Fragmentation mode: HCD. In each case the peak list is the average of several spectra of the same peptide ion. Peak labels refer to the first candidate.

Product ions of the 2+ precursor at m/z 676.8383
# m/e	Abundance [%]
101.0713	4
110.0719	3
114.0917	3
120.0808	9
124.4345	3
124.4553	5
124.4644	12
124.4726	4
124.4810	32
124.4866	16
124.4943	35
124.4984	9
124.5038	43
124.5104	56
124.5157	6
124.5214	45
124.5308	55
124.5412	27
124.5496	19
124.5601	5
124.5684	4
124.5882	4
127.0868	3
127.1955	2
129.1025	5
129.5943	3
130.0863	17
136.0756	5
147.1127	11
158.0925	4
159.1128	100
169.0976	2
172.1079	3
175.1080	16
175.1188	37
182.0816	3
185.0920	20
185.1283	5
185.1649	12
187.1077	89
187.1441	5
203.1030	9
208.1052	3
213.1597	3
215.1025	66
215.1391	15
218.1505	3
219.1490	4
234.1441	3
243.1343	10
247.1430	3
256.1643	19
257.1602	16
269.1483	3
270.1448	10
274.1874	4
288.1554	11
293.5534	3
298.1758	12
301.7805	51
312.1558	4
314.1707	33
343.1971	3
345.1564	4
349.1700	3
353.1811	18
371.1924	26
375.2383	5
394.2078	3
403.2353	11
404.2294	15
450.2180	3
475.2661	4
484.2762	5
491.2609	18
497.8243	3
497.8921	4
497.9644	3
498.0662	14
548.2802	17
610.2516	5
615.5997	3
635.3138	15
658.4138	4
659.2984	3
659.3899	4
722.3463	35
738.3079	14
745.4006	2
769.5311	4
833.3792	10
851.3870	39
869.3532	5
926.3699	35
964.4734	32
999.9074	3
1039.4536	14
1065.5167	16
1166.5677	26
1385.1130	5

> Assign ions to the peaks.
147.1127 y1
394.2078 y3
491.2609 y4
548.2802 y5
635.3138 y6
722.3463 y7
851.3870 y8
964.4734 y9
1065.5167 y10
1166.5677 y11
187.1077 b2
288.1554 b3
129.1025 y1-H2O
130.0863 y1-NH3
833.3792 y8-H2O
169.0976 b2-H2O
270.1448 b3-H2O
371.1924 b4-H2O
484.2762 b5-H2O
159.1128 a2
345.1564 PGW[+3.9949] internal

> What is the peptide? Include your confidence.
SVTTLESSGPGW[+3.9949]K - 99%

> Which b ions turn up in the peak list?
b2 and b3.

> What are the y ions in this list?
y1, y3, y4, y5, y6, y7, y8, y9, y10 and y11.

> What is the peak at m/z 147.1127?
At m/z 147.1127 the ion is y1, which denotes the last residue (K), charge 1+.